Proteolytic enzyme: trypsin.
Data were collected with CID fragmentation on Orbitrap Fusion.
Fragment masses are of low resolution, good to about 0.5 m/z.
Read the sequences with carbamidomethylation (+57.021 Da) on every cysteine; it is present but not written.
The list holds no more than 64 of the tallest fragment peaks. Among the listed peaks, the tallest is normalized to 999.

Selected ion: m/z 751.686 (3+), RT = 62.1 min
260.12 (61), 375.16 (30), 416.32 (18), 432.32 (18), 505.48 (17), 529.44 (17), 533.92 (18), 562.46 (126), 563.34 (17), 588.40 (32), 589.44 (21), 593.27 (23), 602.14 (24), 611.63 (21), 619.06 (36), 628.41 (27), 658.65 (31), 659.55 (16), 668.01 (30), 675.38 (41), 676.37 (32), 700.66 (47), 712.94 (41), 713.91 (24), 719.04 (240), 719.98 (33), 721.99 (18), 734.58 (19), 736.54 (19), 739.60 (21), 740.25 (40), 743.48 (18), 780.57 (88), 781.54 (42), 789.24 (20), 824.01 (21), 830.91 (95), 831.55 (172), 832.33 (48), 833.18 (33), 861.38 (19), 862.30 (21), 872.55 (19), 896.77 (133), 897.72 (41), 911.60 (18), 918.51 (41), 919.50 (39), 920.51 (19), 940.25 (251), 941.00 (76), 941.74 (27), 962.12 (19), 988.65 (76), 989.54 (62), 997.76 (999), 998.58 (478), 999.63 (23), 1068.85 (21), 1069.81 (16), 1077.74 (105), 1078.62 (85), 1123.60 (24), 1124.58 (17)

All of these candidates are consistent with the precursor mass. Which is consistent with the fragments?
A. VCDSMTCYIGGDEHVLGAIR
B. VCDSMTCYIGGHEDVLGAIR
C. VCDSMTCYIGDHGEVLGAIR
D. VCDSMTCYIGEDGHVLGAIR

Candidate B, VCDSMTCYIGGHEDVLGAIR. How many b and y ions match? 19 for A, 21 for B, 19 for C and 18 for D.

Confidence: 0.99
Matched peaks: b2 at 260.12, b3 at 375.16, y11++ at 562.46, b5 at 593.27, y12++ at 619.06, y6 at 628.41, y13++ at 700.66, y19+++ at 719.04, y14++ at 780.57, y15++ at 830.91, y16++ at 896.77, y17++ at 940.25, y18++ at 997.76, y19++ at 1077.74, y11 at 1123.60, y11 iso1 at 1124.58